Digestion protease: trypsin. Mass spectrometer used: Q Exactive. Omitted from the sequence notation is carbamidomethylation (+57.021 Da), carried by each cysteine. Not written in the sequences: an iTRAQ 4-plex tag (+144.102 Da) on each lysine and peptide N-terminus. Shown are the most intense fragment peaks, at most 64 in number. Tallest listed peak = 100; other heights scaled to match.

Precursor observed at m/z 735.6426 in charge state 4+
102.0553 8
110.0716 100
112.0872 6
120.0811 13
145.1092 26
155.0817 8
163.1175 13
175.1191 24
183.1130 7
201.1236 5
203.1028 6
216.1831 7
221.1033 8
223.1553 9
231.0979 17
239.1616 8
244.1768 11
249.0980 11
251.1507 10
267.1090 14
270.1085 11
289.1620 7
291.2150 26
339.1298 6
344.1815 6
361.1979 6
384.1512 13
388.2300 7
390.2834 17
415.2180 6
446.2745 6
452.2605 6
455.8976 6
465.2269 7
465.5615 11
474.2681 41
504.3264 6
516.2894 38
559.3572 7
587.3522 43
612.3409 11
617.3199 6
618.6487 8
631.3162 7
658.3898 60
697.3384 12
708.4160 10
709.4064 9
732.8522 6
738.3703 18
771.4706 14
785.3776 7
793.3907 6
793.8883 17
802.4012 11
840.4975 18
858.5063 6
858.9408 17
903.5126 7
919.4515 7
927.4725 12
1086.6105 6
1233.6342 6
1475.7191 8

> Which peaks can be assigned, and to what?
E immonium 102.0553, H immonium 110.0716, R-NH3 immonium 112.0872, tag ion 145.1092, y1 175.1191, int(LS-H2O) 183.1130, int(LS) 201.1236, int(TE-CO) 203.1028, a1 216.1831, int(HL-CO) 223.1553, int(TE) 231.0979, b1 244.1768, int(EH-H2O) 249.0980, int(HL) 251.1507, int(EH) 267.1090, y2 289.1620, int(TEL) 344.1815, y3 388.2300, int(TELA) 415.2180, a3 446.2745, y6²⁺ 452.2605, b3 474.2681, y4 516.2894, a4 559.3572, b4 587.3522, b10²⁺ 612.3409, y9²⁺ 617.3199, y14³⁺ 618.6487, y5 631.3162, b5 658.3898, y11²⁺ 738.3703, b6 771.4706, y12-H2O²⁺ 793.3907, y12-NH3²⁺ 793.8883, y12²⁺ 802.4012, b7-H2O 840.4975, b7 858.5063, y13²⁺ 858.9408, y6 903.5126, y14²⁺ 927.4725, b9 1086.6105, y9 1233.6342, y11 1475.7191

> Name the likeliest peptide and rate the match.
{"VTELALSVEHLQNQNSEKDQVNR": "99%"}